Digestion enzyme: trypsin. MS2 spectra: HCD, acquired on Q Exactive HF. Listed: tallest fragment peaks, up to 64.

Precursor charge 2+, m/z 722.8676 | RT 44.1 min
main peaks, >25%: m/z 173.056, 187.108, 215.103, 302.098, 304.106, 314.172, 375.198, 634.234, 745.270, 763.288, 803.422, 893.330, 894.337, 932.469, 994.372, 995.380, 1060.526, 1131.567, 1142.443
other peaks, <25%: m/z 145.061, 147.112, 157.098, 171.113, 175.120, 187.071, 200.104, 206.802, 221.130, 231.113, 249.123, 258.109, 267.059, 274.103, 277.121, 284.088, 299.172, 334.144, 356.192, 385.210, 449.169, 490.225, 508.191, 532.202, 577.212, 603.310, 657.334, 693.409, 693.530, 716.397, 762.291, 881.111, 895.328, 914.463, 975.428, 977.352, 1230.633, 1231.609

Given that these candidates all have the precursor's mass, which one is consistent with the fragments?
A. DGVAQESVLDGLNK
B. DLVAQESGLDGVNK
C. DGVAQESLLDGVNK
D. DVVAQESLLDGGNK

Candidate D. Matched b and y fragment ions: 2 for A, 1 for B, 2 for C and 13 for D.

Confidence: very high, 99%
Peak identities:
m/z 147.11: y1
m/z 187.11: a2
m/z 215.10: b2
m/z 299.17: internal VAQ
m/z 314.17: b3
m/z 375.20: y4
m/z 385.21: b4
m/z 490.23: y5
m/z 603.31: y6
m/z 716.40: y7
m/z 803.42: y8
m/z 914.46: y9-H2O
m/z 932.47: y9
m/z 1060.53: y10
m/z 1131.57: y11
m/z 1230.63: y12